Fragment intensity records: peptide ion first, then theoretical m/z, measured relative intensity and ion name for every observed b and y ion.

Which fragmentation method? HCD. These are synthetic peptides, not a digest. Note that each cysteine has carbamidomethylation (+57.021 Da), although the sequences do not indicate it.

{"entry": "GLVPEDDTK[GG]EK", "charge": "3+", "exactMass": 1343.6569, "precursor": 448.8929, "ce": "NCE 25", "mz": [147.113,171.113,270.181,276.155,518.293,538.249,587.783,619.341,734.368,849.395,978.437], "ab": [1,12,6,1,2,100,14,3,2,10,8], "assignment": ["y(1)","b(2)","b(3)","y(2)","y(3)","y(8)^2+","y(9)^2+","y(4)","y(5)","y(6)","y(7)"]}

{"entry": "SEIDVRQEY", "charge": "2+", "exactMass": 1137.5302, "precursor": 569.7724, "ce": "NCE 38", "mz": [182.081,217.082,330.166,439.182,445.193,595.283,694.352,700.362,809.379,828.421,922.463,957.464,1051.505], "ab": [21,59,2,1,3,21,100,5,73,2,35,3,1], "assignment": ["y(1)","b(2)","b(3)","y(3)","b(4)","y(4)","y(5)","b(6)","y(6)","b(7)","y(7)","b(8)","y(8)"]}

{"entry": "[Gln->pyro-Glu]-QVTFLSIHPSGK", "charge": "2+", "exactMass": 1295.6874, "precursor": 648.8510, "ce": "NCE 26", "mz": [147.113,204.134,211.108,291.166,312.155,363.201,388.219,419.743,459.224,493.277,525.278,543.801,572.308,638.362,659.340,725.394,838.478,909.483,985.547,1086.594,1093.568,1150.589], "ab": [3,7,1,8,28,2,100,10,61,21,36,23,21,21,9,98,42,21,8,1,2,1], "assignment": ["y(1)","y(2)","b(2)","y(3)","b(3)","y(7)^2+","y(4)","y(8)^2+","b(4)","y(9)^2+","y(5)","y(10)^2+","b(5)","y(6)","b(6)","y(7)","y(8)","b(8)","y(9)","y(10)","b(10)","b(11)"]}

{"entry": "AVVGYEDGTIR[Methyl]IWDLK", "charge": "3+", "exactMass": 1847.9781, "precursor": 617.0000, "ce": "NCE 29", "mz": [147.113,171.113,260.197,270.181,327.203,375.224,558.332,561.303,615.846,674.387,680.367,761.899,790.409,839.944,844.504,957.588,1115.657,1230.684], "ab": [8,44,41,6,3,4,14,3,11,2,17,23,100,79,2,1,5,4], "assignment": ["y(1)","b(2)","y(2)","b(3)","b(4)","y(3)","y(9)^2+","y(4)","y(10)^2+","y(5)","y(11)^2+","y(12)^2+","y(13)^2+","y(14)^2+","y(6)","y(7)","y(9)","y(10)"]}

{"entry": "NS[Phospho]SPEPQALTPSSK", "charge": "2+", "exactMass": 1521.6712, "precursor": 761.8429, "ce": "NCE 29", "mz": [147.113,234.145,282.049,321.177,369.081,418.230,464.759,519.277,577.806,595.176,621.322,632.361,703.398,831.457,928.510,1057.552,1154.605,1241.637], "ab": [3,5,10,3,4,70,27,40,30,5,5,14,16,4,100,11,86,5], "assignment": ["y(1)","y(2)","b(2)","y(3)","b(3)","y(4)","y(9)^2+","y(5)","y(11)^2+","b(5)","y(12)^2+","y(6)","y(7)","y(8)","y(9)","y(10)","y(11)","y(12)"]}

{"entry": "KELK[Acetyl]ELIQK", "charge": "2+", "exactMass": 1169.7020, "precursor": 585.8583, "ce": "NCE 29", "mz": [147.113,258.145,275.171,371.229,388.255,392.234,448.776,501.340,541.334,630.382,670.377,783.461,800.488,896.545,913.572,1024.604,1042.614], "ab": [62,64,46,14,18,6,3,16,11,21,32,68,24,100,60,39,60], "assignment": ["y(1)","b(2)","y(2)","b(3)","y(3)","b(6)^2+","b(7)^2+","y(4)","b(4)","y(5)","b(5)","b(6)","y(6)","b(7)","y(7)","b(8)","y(8)"]}

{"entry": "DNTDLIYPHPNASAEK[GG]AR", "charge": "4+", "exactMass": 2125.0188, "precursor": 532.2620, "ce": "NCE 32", "mz": [175.119,230.077,246.156,331.125,344.690,446.152,485.576,488.294,523.271,529.273,559.236,597.802,599.308,617.337,646.329,688.374,727.860,775.406,784.402,840.944,846.443,898.458,960.486,1057.538,1194.597,1291.650], "ab": [18,48,37,9,9,9,6,49,5,41,10,65,7,43,84,32,92,21,45,18,12,10,14,100,7,7], "assignment": ["y(1)","b(2)","y(2)","b(3)","y(5)^2+","b(4)","y(12)^3+","y(3)","y(13)^3+","y(9)^2+","b(5)","y(10)^2+","y(15)^3+","y(4)","y(11)^2+","y(5)","y(12)^2+","y(6)","y(13)^2+","y(14)^2+","y(7)","y(15)^2+","y(8)","y(9)","y(10)","y(11)"]}